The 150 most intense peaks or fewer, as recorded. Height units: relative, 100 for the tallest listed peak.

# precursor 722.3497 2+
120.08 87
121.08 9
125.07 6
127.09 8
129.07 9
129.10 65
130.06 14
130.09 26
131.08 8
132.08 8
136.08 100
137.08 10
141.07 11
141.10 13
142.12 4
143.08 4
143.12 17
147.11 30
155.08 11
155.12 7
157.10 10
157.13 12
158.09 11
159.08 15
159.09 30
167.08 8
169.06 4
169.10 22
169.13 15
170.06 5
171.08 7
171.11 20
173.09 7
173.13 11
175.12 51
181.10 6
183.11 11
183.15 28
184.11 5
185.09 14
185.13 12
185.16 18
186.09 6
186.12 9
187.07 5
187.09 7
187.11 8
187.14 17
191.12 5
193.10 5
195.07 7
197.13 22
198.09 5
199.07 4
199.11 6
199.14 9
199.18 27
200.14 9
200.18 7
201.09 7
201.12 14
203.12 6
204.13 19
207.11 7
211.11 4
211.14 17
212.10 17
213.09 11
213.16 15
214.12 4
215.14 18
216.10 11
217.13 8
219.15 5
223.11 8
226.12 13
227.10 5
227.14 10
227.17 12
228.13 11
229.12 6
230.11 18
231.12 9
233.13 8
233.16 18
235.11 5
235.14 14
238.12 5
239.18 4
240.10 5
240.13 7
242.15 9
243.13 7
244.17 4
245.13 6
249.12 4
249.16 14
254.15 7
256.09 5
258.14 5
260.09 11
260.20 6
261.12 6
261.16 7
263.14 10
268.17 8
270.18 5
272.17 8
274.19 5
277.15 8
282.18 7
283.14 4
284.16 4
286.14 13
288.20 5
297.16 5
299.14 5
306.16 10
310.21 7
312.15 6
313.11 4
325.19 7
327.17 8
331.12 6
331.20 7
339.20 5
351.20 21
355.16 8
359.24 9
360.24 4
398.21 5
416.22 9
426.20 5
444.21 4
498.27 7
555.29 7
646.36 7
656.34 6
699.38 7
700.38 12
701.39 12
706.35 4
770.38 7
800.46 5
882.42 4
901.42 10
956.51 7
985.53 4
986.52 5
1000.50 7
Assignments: 147.11 (y1 +K), 204.13 (y2 +G), 351.20 (y3 +F), 498.27 (y4 +F), 555.29 (y5 +G), 656.34 (y6 +T), 770.38 (y7 +N), 901.42 (y8 +M), 1000.50 (y9 +V), 159.08 (b2 +AS), 331.12 (b4 +DG), 444.21 (b5 +L), 129.10 (y1-H2O), 130.09 (y1-NH3), 186.12 (y2-H2O), 187.11 (y2-NH3), 141.07 (b2-H2O), 256.09 (b3-H2O), 313.11 (b4-H2O), 426.20 (b5-H2O), 131.08 (a2), 416.22 (a5), 120.08 (F immonium), 121.08 (F immonium+i)
Proposed sequence: ASDGLVMNTGFFGK
Confidence: 99%
Next best: none
PTMs: none
Formula: C64H98N16O20S
Calculated mass: 1442.6864 Da
Precursor mass error: -1.1 ppm
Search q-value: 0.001
Protein: Urease subunit alpha (ureC, A0A285BW55)
Residues the ladder does not order: A1-S2, D3-G4

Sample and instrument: Recorded for this sample: organism: wastewater treatment plant microbial community; extract: total protein, tryptic peptides. Digested with trypsin. Instrument and fragmentation method: Q Exactive Plus, HCD.